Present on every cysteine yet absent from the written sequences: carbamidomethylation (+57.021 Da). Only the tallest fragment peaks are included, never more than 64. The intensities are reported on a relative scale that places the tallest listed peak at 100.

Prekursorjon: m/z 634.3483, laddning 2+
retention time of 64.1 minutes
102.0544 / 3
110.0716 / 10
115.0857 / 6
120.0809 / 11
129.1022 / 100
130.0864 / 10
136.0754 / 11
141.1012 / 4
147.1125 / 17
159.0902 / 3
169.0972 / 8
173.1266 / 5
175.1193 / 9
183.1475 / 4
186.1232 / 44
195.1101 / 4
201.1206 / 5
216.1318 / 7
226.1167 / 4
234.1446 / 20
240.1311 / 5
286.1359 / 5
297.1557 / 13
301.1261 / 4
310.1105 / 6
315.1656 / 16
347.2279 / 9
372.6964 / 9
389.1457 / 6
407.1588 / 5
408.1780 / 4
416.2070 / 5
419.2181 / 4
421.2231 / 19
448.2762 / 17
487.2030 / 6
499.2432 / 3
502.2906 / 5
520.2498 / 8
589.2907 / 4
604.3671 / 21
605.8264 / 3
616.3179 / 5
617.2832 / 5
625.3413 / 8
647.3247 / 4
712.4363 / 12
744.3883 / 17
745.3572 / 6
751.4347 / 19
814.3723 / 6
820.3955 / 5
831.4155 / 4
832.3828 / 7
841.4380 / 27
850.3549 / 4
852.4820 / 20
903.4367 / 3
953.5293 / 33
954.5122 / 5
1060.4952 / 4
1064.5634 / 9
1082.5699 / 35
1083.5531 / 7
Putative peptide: GKETTFGVTLSK
Certainty: 0.99
Also possible: none close
Matched intensity: 59%
Backbone bonds with an ion: 9 of 11
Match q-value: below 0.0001
Species: Mus musculus
Measured neutral mass: 1266.682 Da
Annotated peaks:
mz,ion
102.05,imm. E
120.08,imm. F
129.10,y1-H2O
130.09,y1-NH3
147.11,y1
169.10,b2-NH3
186.12,b2
216.13,y2-H2O
234.14,y2
297.16,b3-H2O
315.17,b3
347.23,y3
448.28,y4
604.37,y6
625.34,parent-H2O++
751.43,y7
852.48,y8
953.53,y9
1064.56,y10-H2O
1082.57,y10
Probable co-eluting peptide: IPHGDPQSLDPPEVSNAK/3 at m/z 634.32, with b5 520.25, y7 744.39, b7 745.36, y8 841.44

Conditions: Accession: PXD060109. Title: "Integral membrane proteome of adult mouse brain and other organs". Derived from Mus musculus. Conditions of this sample: genotype: wild type; material: forebrain; extract: integral membrane fraction (carbonate-extracted); time: adult. Digest: trypsin.